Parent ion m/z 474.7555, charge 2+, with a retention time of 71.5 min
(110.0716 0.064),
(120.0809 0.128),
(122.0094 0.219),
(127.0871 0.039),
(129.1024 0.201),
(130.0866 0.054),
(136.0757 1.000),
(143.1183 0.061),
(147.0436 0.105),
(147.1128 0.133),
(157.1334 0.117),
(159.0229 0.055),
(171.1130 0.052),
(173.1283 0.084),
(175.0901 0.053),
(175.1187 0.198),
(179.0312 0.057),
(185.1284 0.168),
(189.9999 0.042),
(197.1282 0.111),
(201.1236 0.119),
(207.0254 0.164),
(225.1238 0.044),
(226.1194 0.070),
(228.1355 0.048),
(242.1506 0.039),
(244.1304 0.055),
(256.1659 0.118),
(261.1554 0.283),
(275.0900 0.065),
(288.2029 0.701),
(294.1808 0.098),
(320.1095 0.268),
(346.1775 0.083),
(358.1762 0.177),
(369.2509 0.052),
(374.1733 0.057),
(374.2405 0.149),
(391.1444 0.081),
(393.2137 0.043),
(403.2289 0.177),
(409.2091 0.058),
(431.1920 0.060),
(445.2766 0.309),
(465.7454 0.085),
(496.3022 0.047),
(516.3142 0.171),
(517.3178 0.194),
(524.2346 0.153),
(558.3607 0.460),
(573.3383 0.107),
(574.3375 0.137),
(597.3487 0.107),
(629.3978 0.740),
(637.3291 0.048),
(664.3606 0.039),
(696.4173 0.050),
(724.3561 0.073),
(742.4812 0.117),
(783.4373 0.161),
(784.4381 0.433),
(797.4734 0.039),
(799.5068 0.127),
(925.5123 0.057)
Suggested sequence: C(mmts)GLALALNK - 99%
Modified residues: methylthio (MMTS) blocking on C1 | Formula: C40H73N11O11S2 | Monoisotopic mass: 947.4932 Da | Mass error: +3.4 ppm | Share of listed intensity explained: 39% | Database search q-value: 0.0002
Marked peaks: 629.3978 = y6+, 558.3607 = y5+, 445.2766 = y4+, 261.1554 = y2+, 320.1095 = b3+, 122.0094 = a1+, 129.1024 = y1-H2O+, 207.0254 = b2+, 374.2405 = y3+, 147.1128 = y1+, 799.5068 = y8+, 256.1659 = internal-ALA, 742.4812 = y7+, 465.7454 = p-H2O++, 391.1444 = b4+, 179.0312 = a2+, 244.1304 = y2-NH3+, 130.0866 = y1-NH3+, 369.2509 = internal-LALA, 242.1506 = internal-GLA

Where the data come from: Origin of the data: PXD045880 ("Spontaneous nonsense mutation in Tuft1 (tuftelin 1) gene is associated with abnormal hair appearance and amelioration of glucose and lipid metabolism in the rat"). Sample origin: Rattus norvegicus. Sample conditions: strain: BXH6 recombinant inbred; material: liver; genotype: Tuft1 nonsense mutant. The digestion used trypsin. Tandem mass spectra were obtained on Orbitrap Exploris 480 by means of HCD fragmentation.